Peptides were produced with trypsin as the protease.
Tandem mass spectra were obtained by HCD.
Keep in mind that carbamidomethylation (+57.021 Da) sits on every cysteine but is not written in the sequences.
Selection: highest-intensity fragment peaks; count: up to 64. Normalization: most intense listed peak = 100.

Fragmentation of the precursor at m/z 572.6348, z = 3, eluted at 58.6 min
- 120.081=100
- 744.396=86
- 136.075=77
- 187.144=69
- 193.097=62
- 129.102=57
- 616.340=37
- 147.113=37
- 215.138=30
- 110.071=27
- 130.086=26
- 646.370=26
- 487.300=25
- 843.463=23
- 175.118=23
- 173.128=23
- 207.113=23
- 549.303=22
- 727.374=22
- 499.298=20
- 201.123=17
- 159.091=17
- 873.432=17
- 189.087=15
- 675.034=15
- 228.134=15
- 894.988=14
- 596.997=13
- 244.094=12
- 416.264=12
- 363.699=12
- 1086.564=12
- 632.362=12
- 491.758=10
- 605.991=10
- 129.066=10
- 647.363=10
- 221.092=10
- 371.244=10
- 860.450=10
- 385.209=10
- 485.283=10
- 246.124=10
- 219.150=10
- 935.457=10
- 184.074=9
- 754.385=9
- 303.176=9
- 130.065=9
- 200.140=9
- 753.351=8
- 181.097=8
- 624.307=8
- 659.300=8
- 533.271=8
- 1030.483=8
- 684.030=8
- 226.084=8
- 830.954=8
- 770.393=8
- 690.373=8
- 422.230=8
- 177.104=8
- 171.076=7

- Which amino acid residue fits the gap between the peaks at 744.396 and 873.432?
  The step is 129.036; glutamate (E) has residue mass 129.043 and matches it.

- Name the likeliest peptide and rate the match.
  TLSTVQNEVQEALQR (prob. 0.99)

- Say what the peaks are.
  175.12: y1+
303.18: y2+
416.26: y3+
487.30: y4+
616.34: y5+
843.46: y7+
422.23: y7++
1086.56: y9+
215.14: b2+
744.40: b7+
873.43: b8+
363.70: y6-H2O++
385.21: b4-H2O+
727.37: b7-NH3+
187.14: a2+

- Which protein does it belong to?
  Nucleoprotein TPR (Tpr, F6ZDS4, Mus musculus), residues 1113 to 1127.